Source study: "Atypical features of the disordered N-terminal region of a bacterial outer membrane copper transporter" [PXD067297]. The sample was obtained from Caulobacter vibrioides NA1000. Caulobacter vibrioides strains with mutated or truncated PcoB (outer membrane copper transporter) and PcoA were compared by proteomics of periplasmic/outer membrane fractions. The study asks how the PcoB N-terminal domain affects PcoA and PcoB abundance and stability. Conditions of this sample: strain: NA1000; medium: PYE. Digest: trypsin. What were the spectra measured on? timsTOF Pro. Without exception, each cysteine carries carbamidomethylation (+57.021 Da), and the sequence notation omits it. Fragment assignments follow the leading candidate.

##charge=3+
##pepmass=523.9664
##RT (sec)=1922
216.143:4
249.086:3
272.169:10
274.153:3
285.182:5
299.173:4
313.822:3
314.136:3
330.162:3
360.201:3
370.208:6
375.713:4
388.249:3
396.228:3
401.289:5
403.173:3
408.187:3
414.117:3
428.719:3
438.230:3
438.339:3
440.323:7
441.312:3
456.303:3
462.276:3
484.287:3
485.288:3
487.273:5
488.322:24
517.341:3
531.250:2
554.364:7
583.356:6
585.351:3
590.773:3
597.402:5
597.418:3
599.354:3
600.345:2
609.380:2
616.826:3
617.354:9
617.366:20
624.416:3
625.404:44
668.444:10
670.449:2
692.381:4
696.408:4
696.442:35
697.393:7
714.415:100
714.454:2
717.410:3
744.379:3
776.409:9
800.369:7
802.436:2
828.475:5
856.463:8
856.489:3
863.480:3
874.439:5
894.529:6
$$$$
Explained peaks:
| m/z | ion |
|---|---|
| 401.289 | y3 +IIR |
| 488.322 | y4 +S |
| 617.366 | y5 +E |
| 714.415 | y6 +P |
| 874.439 | y7 +C |
| 440.323 | b4 |
| 554.364 | b6 +GG |
| 625.404 | b7 +A |
| 696.442 | b8 +A |
| 856.463 | b9 +C |
| 599.354 | y5-H2O |
| 600.345 | y5-NH3 |
| 696.408 | y6-H2O |
| 697.393 | y6-NH3 |
| 428.719 | y7-H2O 2+ |
| 668.444 | a8 |
| 828.475 | a9 |
| 299.173 | internal IGGA |
| 314.136 | internal PES |
Call: KVVIGGAACPESIIR
Conf.: firm, 99%
PTMs: only the fixed ones
Chemical formula: C68H120N20O20S
Calculated mass: 1568.8708 Da
Backbone bonds with an ion: 8 of 14
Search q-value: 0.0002
Source protein: 3-methylmercaptopropionyl-CoA ligase (CCNA_00970, A0A0H3C895)
Location: 306-320
Taxon: Caulobacter vibrioides
Order taken from the database: K1-I4, I13-R15